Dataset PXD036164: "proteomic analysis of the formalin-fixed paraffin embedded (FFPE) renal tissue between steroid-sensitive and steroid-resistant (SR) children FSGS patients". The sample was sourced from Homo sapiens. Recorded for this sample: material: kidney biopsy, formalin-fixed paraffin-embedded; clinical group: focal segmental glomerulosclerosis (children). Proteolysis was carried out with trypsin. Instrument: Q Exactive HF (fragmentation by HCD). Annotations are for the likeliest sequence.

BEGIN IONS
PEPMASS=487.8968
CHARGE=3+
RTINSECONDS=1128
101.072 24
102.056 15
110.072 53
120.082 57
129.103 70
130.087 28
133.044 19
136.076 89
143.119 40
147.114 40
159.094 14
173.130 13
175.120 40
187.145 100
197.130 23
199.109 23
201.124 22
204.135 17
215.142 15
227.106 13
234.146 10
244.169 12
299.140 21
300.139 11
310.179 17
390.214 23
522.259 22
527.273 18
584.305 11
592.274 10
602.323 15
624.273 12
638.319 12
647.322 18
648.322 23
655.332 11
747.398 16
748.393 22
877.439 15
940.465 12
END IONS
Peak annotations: 147.114 -> y(1) +K, 204.135 -> y(2) +G, 390.214 -> y(3) +W, 527.273 -> y(4) +H, 655.332 -> y(5) +Q, 940.465 -> y(8) +DAV, 624.273 -> y(10) 2+ +C[Carbamidomethyl]M[Oxidation], 215.142 -> b(2) +TL, 129.103 -> y(1)-H2O, 130.087 -> y(1)-NH3, 592.274 -> y(10)-CH4SO 2+, 197.130 -> b(2)-H2O, 187.145 -> a(2), 101.072 -> immonium Q, 110.072 -> immonium H, 133.044 -> immonium C(cam), 159.094 -> immonium W
ID: TLC[Carbamidomethyl]M[Oxidation]DAVQHWGK, probability 99%
Formula: C62H96N18O19S2 | Calculated mass: 1460.6541 Da | Precursor mass error: +9.9 ppm | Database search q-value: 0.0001 | From protein: Maltase-glucoamylase (MGAM, O43451) | Residues: 567-578 | Protein's organism: Homo sapiens | Observed mass: 1460.669 Da